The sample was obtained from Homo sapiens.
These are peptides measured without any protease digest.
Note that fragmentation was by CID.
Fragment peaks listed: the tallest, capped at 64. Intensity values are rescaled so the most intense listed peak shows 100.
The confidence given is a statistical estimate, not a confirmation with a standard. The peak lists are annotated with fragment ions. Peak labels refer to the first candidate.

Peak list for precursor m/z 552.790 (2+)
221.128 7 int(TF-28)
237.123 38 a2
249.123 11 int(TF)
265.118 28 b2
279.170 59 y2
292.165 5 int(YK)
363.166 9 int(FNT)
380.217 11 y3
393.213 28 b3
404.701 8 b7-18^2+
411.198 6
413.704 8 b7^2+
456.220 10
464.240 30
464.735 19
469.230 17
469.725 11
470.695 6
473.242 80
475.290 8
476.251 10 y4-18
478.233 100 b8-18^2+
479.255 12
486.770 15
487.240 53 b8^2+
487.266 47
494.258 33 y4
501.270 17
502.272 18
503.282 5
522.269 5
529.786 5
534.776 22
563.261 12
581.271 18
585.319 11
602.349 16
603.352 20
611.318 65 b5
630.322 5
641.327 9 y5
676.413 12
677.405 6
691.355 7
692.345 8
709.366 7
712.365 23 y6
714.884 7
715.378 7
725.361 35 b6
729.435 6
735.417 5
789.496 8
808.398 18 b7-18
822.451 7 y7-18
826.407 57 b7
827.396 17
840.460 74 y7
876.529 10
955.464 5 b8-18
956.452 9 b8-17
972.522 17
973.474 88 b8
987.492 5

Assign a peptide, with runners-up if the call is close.
TYKAFNTFI 99%

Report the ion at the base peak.
That's b8-18^2+ at m/z 478.233, in other words the first 8 residues (TYKAFNTF), charge 2+ after loss of water.